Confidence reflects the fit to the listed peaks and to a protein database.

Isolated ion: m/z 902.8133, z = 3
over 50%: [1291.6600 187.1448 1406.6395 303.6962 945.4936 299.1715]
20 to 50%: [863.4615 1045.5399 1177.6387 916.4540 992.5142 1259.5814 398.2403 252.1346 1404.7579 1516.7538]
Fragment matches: 863.4615 y7+; 992.5142 y8+; 1177.6387 y10+; 1291.6600 y11+; 1404.7579 y12+; 945.4936 y17++; 1045.5399 y19++
Assignment: ALPTAYSIASAQQLNGKELSFNNIR (prob. 0.90)
Modified residues: none
Formula: C119H192N34O38
Mass error: +1.6 ppm
Cleavages seen: 7 of 24
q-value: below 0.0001
Source protein: Bifunctional purine biosynthesis protein PurH (purH, Q8DWK8)
Residues: 228-252
Species: Streptococcus mutans
Precursor neutral mass: 2705.418 Da
Stretches of unproven order: A1-Y6, S7-I8, A9-Q13, G16-K17, L19-R25

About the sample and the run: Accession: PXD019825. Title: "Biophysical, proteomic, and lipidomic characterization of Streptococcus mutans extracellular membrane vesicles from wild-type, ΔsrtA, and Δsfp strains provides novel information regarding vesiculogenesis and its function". Taxonomy: Streptococcus mutans serotype C. Sample conditions: material: cytoplasmic membrane; medium: Terleckyj defined medium; genotype: sfp deletion. Digest: trypsin. The experiment used Q Exactive HF as its mass spectrometer.